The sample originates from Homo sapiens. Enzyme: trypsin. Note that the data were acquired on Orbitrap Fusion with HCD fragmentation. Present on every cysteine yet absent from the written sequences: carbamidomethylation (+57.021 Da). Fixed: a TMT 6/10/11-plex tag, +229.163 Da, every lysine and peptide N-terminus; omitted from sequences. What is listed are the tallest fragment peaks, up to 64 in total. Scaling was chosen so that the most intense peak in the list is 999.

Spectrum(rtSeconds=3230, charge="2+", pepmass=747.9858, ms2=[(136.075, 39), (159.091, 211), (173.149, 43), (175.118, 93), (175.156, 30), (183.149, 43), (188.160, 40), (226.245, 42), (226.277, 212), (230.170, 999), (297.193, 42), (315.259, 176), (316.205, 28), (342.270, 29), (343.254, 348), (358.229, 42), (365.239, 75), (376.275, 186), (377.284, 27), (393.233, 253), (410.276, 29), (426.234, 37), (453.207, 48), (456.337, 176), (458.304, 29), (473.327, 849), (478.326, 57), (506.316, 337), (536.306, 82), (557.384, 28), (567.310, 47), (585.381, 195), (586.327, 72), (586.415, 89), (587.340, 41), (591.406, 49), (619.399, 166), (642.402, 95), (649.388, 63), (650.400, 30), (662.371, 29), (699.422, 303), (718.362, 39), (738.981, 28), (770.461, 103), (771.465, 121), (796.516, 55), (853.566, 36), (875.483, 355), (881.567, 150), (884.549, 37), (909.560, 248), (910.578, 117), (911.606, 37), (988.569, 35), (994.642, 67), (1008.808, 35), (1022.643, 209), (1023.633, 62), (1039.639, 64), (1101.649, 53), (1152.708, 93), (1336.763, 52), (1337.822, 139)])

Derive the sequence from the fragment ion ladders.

Precursor: m/z 747.9858; charge: 2+; neutral mass: 1493.957 Da.

y ladder (C-terminus first), start = water + proton (19.018):
y1 376.275: +357.257 = K(+229.16)
y2 473.327: +97.052 = P
y3 586.415: +113.088 = L/I
y(n) 853.566: +267.151 = a gap of unknown composition
y(n) 910.578: +57.012 = G
y(n) 1039.639: +129.061 = E
y(n) 1152.708: +113.069 = L/I
Step from the final y ion to the whole peptide (MH+): 342.26 = L/I with the terminal +229.16

b ladder (N-terminus first), start = proton (1.007):
b1 343.254: +342.247 = L/I with the terminal +229.16
b2 456.337: +113.083 = L/I
b3 585.381: +129.044 = E
b4 642.402: +57.021 = G
b5 699.422: +57.020 = G
b7 909.560: +210.138 = perhaps L/I + P (order unknown)
b8 1022.643: +113.083 = L/I
Whole peptide (MH+, less water) minus the last b ion: 454.31 = perhaps K(+229.16) + P (order unknown)

Partial sequence: LLEGG(210.138 Da)LPK. Any L could be I.

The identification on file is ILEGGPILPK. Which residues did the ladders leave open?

- PI: calculated 210.137, observed 210.138
Total: 1493.959 Da calculated, 1493.957 Da from the precursor.

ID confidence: very high
Fragment annotation: tag ion 230.17, a1 315.26, b1 343.25, y1 376.28, b2 456.34, y2 473.33, a3 557.38, b3 585.38, y3 586.42, b4 642.40, b5 699.42, parent-H2O²⁺ 738.98, y6 853.57, a7 881.57, b7 909.56, y7 910.58, a8 994.64, b8 1022.64, y8 1039.64, y9 1152.71